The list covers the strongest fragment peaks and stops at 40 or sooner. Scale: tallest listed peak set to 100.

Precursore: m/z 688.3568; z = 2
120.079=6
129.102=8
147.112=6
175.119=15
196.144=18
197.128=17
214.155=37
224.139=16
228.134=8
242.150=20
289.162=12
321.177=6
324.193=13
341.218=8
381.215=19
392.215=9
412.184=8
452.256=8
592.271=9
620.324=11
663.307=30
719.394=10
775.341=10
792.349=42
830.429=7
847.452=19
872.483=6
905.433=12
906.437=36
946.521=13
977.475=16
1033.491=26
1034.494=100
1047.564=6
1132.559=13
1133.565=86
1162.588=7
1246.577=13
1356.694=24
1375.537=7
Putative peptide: VNDTVQVDIASSK (probable, 90%)
Chemical formula: C57H98N16O23; Monoisotopic mass: 1374.6991 Da; Precursor error: -0.0 ppm; Bond coverage: 9 of 12; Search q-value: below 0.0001; Source protein: Small ribosomal subunit protein eS4 (g.8227, A0A1B6GS17); Location: 170-182; Residues whose order the peaks leave open: V1-N2, D8-I9
Peaks accounted for:
120.079=6 n/a
129.102=8 y1-H2O
147.112=6 y1
175.119=15 n/a
196.144=18 n/a
197.128=17 n/a
214.155=37 n/a
224.139=16 n/a
228.134=8 n/a
242.150=20 n/a
289.162=12 n/a
321.177=6 y3
324.193=13 n/a
341.218=8 n/a
381.215=19 n/a
392.215=9 y4
412.184=8 b4-H2O
452.256=8 n/a
592.271=9 n/a
620.324=11 y6
663.307=30 n/a
719.394=10 y7
775.341=10 n/a
792.349=42 n/a
830.429=7 y8-NH3
847.452=19 y8
872.483=6 n/a
905.433=12 n/a
906.437=36 n/a
946.521=13 y9
977.475=16 n/a
1033.491=26 n/a
1034.494=100 n/a
1047.564=6 y10
1132.559=13 n/a
1133.565=86 n/a
1162.588=7 y11
1246.577=13 n/a
1356.694=24 n/a
1375.537=7 n/a

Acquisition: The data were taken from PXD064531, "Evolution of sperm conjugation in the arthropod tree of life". Conditions of this sample: organism: Cuerna striata; material: spermatostyles (pooled from several males); extract: SDS-PAGE gel slice, in-gel tryptic digest; fraction: gel slice 4. The proteins had been digested by trypsin. The mass spectrometer was Orbitrap Fusion Lumos.